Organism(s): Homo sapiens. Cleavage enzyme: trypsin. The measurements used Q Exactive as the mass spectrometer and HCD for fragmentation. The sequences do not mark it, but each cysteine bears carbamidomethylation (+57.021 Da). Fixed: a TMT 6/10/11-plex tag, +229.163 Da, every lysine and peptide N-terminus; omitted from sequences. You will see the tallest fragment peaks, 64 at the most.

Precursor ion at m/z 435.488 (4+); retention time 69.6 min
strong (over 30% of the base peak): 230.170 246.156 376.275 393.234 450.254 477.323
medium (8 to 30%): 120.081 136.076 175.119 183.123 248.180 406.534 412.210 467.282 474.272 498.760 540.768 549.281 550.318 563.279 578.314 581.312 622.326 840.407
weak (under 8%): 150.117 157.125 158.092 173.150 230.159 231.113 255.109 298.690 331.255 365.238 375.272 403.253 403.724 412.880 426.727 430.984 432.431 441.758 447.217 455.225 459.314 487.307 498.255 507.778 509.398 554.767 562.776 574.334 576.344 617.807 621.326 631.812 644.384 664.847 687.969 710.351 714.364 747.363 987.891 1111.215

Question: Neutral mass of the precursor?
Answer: The m/z less the proton mass (1.00728), all multiplied by 4, is 1737.923 Da.

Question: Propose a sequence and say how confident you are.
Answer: YGQFDREHTK
P(correct): 0.99
Lower-ranked matches: none close

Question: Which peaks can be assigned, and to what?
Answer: [(376.275, "y1"), (477.323, "y2"), (507.778, "y6^2+"), (581.312, "y7^2+"), (393.234, "b1"), (450.254, "b2"), (578.314, "b3"), (840.407, "b5"), (498.760, "b6^2+"), (563.279, "b7^2+"), (631.812, "b8^2+"), (455.225, "b9^3+"), (459.314, "y2-18"), (230.159, "y2-18^2+"), (298.690, "y3-18^2+"), (441.758, "y5-17^2+"), (664.847, "y9-18^2+"), (554.767, "b7-17^2+"), (365.238, "a1"), (550.318, "a3"), (430.984, "precursor-18^4+"), (120.081, "imm(F)"), (136.076, "imm(Y)"), (230.170, "tag ion")]

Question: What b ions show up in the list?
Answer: b1, b2, b3, b5, b6, b7, b8 and b9.